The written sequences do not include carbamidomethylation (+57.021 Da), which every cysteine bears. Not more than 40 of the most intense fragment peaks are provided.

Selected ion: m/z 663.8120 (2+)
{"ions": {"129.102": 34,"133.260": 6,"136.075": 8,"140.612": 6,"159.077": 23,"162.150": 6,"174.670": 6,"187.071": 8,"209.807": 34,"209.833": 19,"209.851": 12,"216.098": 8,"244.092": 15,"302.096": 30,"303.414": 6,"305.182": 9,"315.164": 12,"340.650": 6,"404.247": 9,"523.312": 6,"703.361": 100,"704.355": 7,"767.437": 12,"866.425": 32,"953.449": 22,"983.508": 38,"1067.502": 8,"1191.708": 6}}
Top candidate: TGTNSYPSDVASK (0.99)
PTMs: none; Elemental formula: C55H87N15O23; Calculated monoisotopic mass: 1325.6099 Da; Matched intensity: 52%; Bonds covered: 7 of 12; Measured neutral mass: 1325.609 Da; Stretches of unproven order: T1-G2, P7-D9, A11-K13
Assigned peaks: 703.361 is y(7)+; 129.102 is y(1)-H2O+; 866.425 is y(8)+; 159.077 is b(2)+; 953.449 is y(9)+; 305.182 is y(3)+; 404.247 is y(4)+; 1067.502 is y(10)+; 136.075 is imm. Y; 216.098 is internal TN

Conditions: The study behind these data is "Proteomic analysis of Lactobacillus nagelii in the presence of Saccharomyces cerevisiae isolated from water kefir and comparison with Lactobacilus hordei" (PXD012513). Cultures TCA-precipitated, acetone washed, urea lysis with glass-bead disruption, DTT reduction, chloroacetamide alkylation, trypsin digestion, C18 desalting; nanoLC C18 120 min gradient on Q Exactive HF, data-dependent HCD, label-free. Conditions of this sample: organism: Liquorilactobacillus hordei; strain: TMW 1.1822; material: whole culture cells; treatment: none (single culture); time: 10 hour; medium: water kefir medium. Peptides were produced with trypsin as the protease. The fragmentation method was HCD, and the measurements were made on Q Exactive HF.